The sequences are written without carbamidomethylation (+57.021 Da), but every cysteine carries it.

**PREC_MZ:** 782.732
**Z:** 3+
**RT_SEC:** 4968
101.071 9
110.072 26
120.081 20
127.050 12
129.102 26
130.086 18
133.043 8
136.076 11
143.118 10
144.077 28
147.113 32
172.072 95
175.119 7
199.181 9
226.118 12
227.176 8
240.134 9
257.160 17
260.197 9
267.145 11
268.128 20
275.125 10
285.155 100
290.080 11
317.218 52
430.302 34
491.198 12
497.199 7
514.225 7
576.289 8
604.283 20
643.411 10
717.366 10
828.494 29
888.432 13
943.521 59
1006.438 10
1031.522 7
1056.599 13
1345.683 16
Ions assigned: 147.113 -> y1, 260.197 -> y2, 317.218 -> y3, 430.302 -> y4, 643.411 -> y6, 828.494 -> y8, 943.521 -> y9, 1056.599 -> y10, 1345.683 -> y12, 1031.522 -> y18 2+, 172.072 -> b2, 285.155 -> b3, 888.432 -> b8, 129.102 -> y1-H2O, 130.086 -> y1-NH3, 267.145 -> b3-H2O, 268.128 -> b3-NH3, 144.077 -> a2, 257.160 -> a3, 199.181 -> internal-LL-CO, 227.176 -> internal-LL, 275.125 -> internal-HH, 290.080 -> internal-CE, 491.198 -> internal-TDHH, 101.071 -> imm(Q), 110.072 -> imm(H), 133.043 -> imm(C(cam))
Assignment: NGLLTDHHICEIN[Deamidated]GQNVIGLK
Estimated confidence: almost certain, 99%
Modifications: deamidation on N13; Intensity explained: 83%; Bond coverage: 12 of 20; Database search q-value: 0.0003; Species: Mus musculus; Measured neutral mass: 2345.174 Da

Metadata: Species listed for the study: Homo sapiens and Mus musculus. Sample conditions: strain: Pan02 (pancreatic cancer cell line); material: exosomes from cell culture supernatant; extract: sequential ultracentrifugation, tryptic digest. Proteins were subjected to digestion with trypsin. Ion dissociation was performed by HCD.